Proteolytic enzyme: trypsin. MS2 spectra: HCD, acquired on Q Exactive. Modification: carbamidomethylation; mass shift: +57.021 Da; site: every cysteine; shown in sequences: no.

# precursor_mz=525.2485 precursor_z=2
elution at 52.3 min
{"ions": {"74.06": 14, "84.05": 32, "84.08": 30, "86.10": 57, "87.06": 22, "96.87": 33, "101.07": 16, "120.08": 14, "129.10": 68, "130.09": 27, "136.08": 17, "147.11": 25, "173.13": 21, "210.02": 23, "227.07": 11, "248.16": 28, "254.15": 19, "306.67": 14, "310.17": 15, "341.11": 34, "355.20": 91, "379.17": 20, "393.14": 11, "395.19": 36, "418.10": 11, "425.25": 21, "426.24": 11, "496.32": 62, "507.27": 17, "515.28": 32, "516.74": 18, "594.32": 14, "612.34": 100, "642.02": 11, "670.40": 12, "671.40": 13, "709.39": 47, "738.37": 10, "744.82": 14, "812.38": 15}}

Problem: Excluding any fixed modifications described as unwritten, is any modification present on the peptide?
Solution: Yes. Present: cyclisation to pyroglutamate on the N-terminus.

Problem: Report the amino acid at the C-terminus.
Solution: K, that is, lysine.

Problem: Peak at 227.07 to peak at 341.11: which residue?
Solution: The gap amounts to 114.04; the matching residue is asparagine (N) at residue mass 114.04.

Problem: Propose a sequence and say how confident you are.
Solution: [Gln->pyro-Glu]-QDNPPPEAAK
Est. probability: 99%

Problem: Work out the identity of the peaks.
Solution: y1 147.11, y5 515.28, y6 612.34, y6++ 306.67, y7 709.39, y7++ 355.20, b2 227.07, b3 341.11, y1-H2O 129.10, y1-NH3 130.09, y6-H2O 594.32, a1 84.05, prec-NH3++ 516.74, int. PPEA 395.19, immonium K-NH3 84.08, immonium N 87.06, immonium Q 101.07

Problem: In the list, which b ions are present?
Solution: b2 and b3.